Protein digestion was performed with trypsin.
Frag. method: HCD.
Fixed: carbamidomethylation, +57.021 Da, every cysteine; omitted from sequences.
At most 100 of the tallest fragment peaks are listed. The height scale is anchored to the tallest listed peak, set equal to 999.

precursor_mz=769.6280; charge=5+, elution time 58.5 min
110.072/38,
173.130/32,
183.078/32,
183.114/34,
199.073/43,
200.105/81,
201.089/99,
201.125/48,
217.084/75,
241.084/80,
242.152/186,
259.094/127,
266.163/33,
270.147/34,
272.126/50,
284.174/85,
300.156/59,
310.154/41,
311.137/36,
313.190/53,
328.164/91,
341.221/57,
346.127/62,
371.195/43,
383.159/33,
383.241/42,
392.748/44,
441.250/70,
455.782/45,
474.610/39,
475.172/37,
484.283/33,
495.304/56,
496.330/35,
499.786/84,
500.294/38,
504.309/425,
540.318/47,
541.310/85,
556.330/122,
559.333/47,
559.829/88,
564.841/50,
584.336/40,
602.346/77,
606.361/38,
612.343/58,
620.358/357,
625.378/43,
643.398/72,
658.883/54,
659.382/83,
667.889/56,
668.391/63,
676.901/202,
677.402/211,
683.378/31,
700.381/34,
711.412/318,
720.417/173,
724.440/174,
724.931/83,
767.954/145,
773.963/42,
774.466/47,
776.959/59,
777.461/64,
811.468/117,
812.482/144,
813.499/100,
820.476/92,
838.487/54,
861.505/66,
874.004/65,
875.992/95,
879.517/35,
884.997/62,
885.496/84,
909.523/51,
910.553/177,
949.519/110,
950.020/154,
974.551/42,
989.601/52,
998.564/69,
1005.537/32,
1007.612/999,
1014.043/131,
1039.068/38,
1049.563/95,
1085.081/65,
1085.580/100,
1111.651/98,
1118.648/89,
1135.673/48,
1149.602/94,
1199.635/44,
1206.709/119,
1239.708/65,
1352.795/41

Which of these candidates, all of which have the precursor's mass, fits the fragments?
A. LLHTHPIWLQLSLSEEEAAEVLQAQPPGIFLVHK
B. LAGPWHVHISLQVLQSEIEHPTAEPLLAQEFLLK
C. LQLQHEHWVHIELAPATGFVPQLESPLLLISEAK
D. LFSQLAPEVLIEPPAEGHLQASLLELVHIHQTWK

Choice A, LLHTHPIWLQLSLSEEEAAEVLQAQPPGIFLVHK. b and y ions that find a matching peak: 35 for A, 3 for B, 2 for C and 2 for D.

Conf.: firm, 99%
Marked peaks:
imm(H)	110.072
int. LS-CO	173.130
int. EA-H2O	183.078
int. LS-H2O	183.114
int. SE-H2O	199.073
int. QA	200.105
int. EA	201.089
int. LS	201.125
int. SE	217.084
int. EE-H2O	241.084
int. LQ	242.152
int. EE	259.094
y2-H2O+	266.163
int. EAA	272.126
y2+	284.174
int. AEV	300.156
int. LQA	313.190
int. QAQ	328.164
int. VLQ	341.221
int. SEE	346.127
int. AAEV	371.195
y3+	383.241
int. LQAQ	441.250
y8++	455.782
int. SEEE	475.172
y4+	496.330
b8++	499.786
y9++	504.309
b9++	556.330
y10-NH3++	559.829
b5-H2O+	584.336
b5+	602.346
b10++	620.358
int. PPGIFL	625.378
y5+	643.398
y12++	667.889
b11-NH3++	668.391
b11++	676.901
b11++ M+1	677.402
b12-H2O++	711.412
b12++	720.417
b13-H2O++	767.954
y14++	773.963
y14++ M+1	774.466
b13++	776.959
b13++ M+1	777.461
b14-H2O++	811.468
b7+	812.482
y7+	813.499
b14++	820.476
y15++	838.487
y16++	874.004
b15-H2O++	875.992
b15++	884.997
b15++ M+1	885.496
y17++	909.523
y8+	910.553
b16++	949.519
b16++ M+1	950.020
b8+	998.564
b17-NH3++	1005.537
y9+	1007.612
b17++	1014.043
b18++	1049.563
b19++	1085.081
b19++ M+1	1085.580
b9+	1111.651
y10-NH3+	1118.648
y10+	1135.673
b20++	1149.602
y11+	1206.709
b10+	1239.708
b11+	1352.795